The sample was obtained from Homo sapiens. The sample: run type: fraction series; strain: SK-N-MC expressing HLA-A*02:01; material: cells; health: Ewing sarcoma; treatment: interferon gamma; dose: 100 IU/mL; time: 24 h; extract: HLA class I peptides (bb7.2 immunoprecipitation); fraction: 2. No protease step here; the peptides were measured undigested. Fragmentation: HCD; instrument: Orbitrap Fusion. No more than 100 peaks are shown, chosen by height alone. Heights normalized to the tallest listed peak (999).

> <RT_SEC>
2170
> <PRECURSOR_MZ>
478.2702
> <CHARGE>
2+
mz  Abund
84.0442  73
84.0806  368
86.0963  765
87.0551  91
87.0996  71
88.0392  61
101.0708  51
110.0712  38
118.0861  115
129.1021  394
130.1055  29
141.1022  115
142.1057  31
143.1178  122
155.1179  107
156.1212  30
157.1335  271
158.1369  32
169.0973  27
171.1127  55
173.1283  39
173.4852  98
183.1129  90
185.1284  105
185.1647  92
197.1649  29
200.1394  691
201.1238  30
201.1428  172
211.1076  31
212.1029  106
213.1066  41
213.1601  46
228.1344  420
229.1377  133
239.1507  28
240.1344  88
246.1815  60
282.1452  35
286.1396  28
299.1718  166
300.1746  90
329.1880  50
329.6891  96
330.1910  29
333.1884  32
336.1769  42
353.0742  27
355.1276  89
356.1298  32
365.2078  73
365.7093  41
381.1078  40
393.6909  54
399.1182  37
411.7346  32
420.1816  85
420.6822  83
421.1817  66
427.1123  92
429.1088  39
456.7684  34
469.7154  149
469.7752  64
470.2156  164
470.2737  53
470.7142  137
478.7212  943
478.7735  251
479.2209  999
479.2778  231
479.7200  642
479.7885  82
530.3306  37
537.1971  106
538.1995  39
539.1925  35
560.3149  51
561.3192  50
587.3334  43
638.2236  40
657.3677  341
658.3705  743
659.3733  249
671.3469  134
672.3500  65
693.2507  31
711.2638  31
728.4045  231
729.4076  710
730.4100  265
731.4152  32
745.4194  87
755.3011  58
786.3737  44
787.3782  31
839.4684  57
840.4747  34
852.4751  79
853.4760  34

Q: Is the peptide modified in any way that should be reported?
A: Modifications to report: none.

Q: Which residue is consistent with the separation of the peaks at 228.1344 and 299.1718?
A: A residue mass of 71.0371, that of alanine (A), matches the observed gap of 71.0374.

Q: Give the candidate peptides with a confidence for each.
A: NIAPNISRA [0.99]

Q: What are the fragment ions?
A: 333.19 y3, 560.31 y5, 657.37 y6, 329.19 y6²⁺, 728.40 y7, 228.13 b2, 299.17 b3, 211.11 b2-NH3, 282.15 b3-NH3, 87.06 a1, 200.14 a2, 86.10 Imm-L/I, 87.10 Imm-L/I iso1, 201.14 a2 iso1, 229.14 b2 iso1

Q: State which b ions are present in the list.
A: b2 and b3.

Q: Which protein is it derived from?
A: Serrate RNA effector molecule homolog (SRRT, Q9BXP5), residues 427 to 435.

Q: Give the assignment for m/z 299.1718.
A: Identity of m/z 299.1718: b3 - the first 3 residues (NIA), charge 1+.

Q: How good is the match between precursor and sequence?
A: The computed m/z is 478.2696; the error is therefore +1.2 ppm.